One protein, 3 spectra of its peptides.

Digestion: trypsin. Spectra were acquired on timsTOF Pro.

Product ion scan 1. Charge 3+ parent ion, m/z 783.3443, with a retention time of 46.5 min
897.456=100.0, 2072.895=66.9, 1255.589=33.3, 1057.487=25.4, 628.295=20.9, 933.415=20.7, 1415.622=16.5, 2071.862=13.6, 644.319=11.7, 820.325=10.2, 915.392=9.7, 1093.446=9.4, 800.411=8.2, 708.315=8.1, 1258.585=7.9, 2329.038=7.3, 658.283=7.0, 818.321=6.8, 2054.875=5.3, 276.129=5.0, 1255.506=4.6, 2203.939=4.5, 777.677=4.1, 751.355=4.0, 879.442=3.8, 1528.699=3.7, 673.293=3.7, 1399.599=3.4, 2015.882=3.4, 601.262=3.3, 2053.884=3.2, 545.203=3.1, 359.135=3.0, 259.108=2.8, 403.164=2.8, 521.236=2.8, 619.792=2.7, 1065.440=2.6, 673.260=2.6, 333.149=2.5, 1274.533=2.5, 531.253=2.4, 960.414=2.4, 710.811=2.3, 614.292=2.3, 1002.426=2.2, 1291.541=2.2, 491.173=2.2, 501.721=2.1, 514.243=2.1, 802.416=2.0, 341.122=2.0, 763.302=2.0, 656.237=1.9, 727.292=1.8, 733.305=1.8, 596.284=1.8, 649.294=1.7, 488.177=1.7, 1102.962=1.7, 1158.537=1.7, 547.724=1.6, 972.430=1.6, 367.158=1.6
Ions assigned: 644.32 y5, 800.41 y7, 897.46 y8, 1057.49 y9, 1158.54 y10, 1255.59 y11, 628.30 y11++, 1415.62 y12, 708.32 y12++, 1528.70 y13, 2015.88 y17, 2072.90 y18, 531.25 b5, 820.33 b7, 933.42 b8, 1093.45 b9, 1291.54 b11, 879.44 y8-H2O, 619.79 y11-NH3++, 2054.88 y18-H2O, 259.11 b2-NH3, 915.39 b8-H2O, 1274.53 b11-NH3, 1065.44 a9, 777.68 precursor-NH3+++, 359.14 int(PTC[Carbamidomethyl]), 403.16 int(C[Carbamidomethyl]EI), 488.18 int(PTC[Carbamidomethyl]E), 601.26 int(PTC[Carbamidomethyl]EI), 614.29 int(PGVC[Carbamidomethyl]TV)
Suggested sequence: FQGPTC[Carbamidomethyl]EIC[Carbamidomethyl]PTC[Carbamidomethyl]PGVC[Carbamidomethyl]TVHK
Assignment confidence: very strong
Close rivals: none in contention

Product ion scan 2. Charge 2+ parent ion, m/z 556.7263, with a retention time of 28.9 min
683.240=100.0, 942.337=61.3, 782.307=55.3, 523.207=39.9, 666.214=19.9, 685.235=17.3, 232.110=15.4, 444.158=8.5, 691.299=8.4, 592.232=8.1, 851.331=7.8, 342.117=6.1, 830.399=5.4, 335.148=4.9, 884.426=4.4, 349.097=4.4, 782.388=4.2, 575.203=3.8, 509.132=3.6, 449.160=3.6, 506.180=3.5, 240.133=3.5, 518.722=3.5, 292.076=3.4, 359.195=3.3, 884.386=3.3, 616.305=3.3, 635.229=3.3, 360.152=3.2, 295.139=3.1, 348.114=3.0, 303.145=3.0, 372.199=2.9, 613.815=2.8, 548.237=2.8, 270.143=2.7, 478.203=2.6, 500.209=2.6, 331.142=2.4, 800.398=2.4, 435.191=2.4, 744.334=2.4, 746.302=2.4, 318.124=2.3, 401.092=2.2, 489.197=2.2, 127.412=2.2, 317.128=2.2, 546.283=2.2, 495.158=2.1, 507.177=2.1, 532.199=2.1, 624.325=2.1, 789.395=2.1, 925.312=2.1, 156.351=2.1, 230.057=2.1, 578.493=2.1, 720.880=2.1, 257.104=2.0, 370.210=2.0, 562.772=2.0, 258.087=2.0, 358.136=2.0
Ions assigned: 335.15 y2, 523.21 y4, 683.24 y5, 782.31 y6, 942.34 y7, 331.14 b3, 318.12 y2-NH3, 449.16 y3-NH3, 506.18 y4-NH3, 666.21 y5-NH3, 925.31 y7-NH3, 303.15 a3, 292.08 int(MC[Carbamidomethyl]), 317.13 int(VC[Carbamidomethyl]G), 349.10 int(C[Carbamidomethyl]GM)
Suggested sequence: GIC[Carbamidomethyl]VC[Carbamidomethyl]GMC[Carbamidomethyl]R
Assignment confidence: very strong
Close rivals: none in contention

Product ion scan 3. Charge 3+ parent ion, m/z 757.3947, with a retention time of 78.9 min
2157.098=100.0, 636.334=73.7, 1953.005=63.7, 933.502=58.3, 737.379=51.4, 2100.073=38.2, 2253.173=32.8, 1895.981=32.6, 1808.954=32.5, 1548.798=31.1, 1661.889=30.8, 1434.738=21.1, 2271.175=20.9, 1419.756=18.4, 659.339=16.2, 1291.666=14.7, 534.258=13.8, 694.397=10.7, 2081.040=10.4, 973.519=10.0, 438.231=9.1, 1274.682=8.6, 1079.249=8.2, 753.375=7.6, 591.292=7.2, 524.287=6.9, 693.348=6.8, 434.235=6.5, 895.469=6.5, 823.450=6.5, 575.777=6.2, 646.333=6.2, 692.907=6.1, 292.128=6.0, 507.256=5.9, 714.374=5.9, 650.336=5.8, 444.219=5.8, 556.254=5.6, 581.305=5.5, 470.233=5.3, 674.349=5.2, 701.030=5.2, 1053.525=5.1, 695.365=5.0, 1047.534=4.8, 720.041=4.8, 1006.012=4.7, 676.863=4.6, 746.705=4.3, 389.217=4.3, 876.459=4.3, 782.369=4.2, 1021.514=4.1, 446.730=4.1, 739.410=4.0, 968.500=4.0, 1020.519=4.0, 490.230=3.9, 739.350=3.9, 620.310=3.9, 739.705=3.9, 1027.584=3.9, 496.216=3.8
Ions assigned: 438.23 y3, 636.33 y5, 737.38 y6, 933.50 y8, 1047.53 y9, 1291.67 y11, 646.33 y11++, 1419.76 y12, 1548.80 y13, 1661.89 y14, 1808.95 y15, 1895.98 y16, 1953.01 y17, 2100.07 y18, 2157.10 y19, 1434.74 b13, 968.50 y17-NH3++, 444.22 b5-H2O, 591.29 b6-H2O, 1053.53 b19-H2O++, 292.13 int(YQ), 490.23 int(PTYQ), 659.34 int(PVTPTY)
Suggested sequence: IGFGSFLEKPFNPVTPTYQK
Assignment confidence: very strong
Close rivals: none in contention

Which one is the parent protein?
Integrin beta (LOC113045364, A0A6P6JQF9, Carassius auratus).

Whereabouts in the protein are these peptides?
IGFGSFLEKPFNPVTPTYQK (175-194), GICVCGMCR (601-609), FQGPTCEICPTCPGVCTVHK (615-634).

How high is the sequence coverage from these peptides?
The covered part amounts to 49 of 789 residues (6%).